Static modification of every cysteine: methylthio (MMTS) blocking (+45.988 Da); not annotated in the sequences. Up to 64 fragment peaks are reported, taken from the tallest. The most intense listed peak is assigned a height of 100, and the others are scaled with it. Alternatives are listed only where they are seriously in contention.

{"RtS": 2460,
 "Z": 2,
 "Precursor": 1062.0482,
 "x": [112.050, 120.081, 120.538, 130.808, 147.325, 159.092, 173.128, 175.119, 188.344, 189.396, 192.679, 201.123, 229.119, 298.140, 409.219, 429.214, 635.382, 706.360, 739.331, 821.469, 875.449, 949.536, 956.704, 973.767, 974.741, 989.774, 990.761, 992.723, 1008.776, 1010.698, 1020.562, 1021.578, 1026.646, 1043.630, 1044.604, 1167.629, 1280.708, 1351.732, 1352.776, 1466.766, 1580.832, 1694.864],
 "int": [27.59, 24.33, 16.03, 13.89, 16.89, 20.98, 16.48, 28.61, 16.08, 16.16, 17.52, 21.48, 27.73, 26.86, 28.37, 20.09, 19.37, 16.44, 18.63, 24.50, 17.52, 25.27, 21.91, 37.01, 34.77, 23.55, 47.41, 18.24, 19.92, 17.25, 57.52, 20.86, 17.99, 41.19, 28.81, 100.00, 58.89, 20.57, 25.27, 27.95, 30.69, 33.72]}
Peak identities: 175.119 y1, 409.219 y3, 635.382 y5, 821.469 y6, 949.536 y7, 1020.562 y8, 1167.629 y9, 1280.708 y10, 1351.732 y11, 1466.766 y12, 1580.832 y13, 1694.864 y14, 229.119 b2, 298.140 b3-H2O, 201.123 a2, 120.081 immonium F, 159.092 immonium W
Hits:
#1 DLSLNNDAIFAQWLLYAR [high, 99%]
Modifications: none
Mass error: -1.4 ppm
Share of listed intensity explained: 50%
Backbone bonds with an ion: 13 of 17
Precursor neutral mass: 2122.082 Da

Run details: The proteins were cleaved with trypsin. Run on Orbitrap Exploris 480, fragmented with HCD.